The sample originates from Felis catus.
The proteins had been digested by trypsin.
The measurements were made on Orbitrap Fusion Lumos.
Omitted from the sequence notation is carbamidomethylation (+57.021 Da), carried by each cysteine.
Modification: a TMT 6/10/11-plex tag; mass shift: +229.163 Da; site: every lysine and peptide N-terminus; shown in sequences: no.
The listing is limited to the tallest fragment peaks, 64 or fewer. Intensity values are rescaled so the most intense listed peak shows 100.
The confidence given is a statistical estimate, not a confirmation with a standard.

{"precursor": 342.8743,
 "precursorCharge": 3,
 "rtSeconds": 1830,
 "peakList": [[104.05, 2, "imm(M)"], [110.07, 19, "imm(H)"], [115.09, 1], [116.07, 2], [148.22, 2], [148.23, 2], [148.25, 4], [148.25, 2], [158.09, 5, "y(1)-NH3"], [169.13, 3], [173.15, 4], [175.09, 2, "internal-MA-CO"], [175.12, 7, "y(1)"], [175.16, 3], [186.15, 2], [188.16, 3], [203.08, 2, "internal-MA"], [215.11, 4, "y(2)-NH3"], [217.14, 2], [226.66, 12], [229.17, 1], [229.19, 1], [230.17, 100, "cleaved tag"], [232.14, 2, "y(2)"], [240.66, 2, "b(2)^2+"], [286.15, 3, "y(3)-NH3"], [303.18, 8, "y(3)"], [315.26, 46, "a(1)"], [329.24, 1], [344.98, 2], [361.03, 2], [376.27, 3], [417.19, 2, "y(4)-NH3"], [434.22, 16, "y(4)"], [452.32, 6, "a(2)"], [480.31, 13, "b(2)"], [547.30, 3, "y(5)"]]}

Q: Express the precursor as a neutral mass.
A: The value is 1025.601 Da, the product of (m/z − 1.00728) and 3.

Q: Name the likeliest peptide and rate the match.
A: {"IHLMAGR": "99%"}

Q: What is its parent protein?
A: Hydroxypyruvate isomerase (putative) (HYI, A0ABI8AF89), residues 191 to 197.

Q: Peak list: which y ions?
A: y1, y2, y3, y4 and y5.

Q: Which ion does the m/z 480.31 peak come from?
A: The identity of the m/z 480.31 peak is b(2): the first 2 residues (IH), charge 1+.